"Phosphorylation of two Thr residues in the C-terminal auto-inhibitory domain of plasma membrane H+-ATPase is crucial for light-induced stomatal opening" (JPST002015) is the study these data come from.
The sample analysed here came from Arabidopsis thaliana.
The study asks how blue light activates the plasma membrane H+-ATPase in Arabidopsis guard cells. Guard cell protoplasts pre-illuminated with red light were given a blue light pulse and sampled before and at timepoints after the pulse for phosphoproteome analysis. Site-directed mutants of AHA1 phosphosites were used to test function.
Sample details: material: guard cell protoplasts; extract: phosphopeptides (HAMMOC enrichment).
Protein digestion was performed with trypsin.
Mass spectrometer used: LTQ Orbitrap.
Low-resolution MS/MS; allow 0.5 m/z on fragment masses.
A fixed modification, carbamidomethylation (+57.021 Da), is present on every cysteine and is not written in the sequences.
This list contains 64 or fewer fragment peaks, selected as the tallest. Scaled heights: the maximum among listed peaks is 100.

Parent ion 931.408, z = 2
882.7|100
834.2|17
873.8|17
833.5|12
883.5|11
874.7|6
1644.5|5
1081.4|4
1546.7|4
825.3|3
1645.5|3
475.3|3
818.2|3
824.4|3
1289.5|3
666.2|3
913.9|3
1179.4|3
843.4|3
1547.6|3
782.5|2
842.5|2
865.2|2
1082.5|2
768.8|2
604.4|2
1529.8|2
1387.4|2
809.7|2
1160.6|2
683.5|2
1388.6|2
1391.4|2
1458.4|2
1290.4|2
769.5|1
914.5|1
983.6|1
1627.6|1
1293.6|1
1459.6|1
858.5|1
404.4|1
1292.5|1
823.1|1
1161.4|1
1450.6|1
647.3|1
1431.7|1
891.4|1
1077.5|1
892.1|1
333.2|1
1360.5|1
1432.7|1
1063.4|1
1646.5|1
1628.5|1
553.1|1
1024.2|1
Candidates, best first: {"NLAGDVIGT[Phospho]RT[Phospho]EAADAK": 0.99}
Bonds covered: 6 of 16 | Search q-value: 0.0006 | Observed mass: 1860.801 Da
Annotated peaks: y5 (475.3); y6 (604.4); b7-NH3 (666.2); y15-H3PO4++ (768.8); y14++ (782.5); y16-H3PO4++ (825.3); y8-H3PO4 (843.4); precursor-H3PO4++ (882.7); y10-H3PO4 (1081.4); y10-H3PO4 iso1 (1082.5); b11-H3PO4 (1160.6); y10 (1179.4); b12-H3PO4 (1289.5); b12-H3PO4 iso1 (1290.4); y12-H3PO4 (1293.6); b12 (1387.4); b12 iso1 (1388.6); b14-H3PO4 (1431.7); b14-H3PO4 iso1 (1432.7); b14 (1529.8); b15 (1644.5); b15 iso1 (1645.5)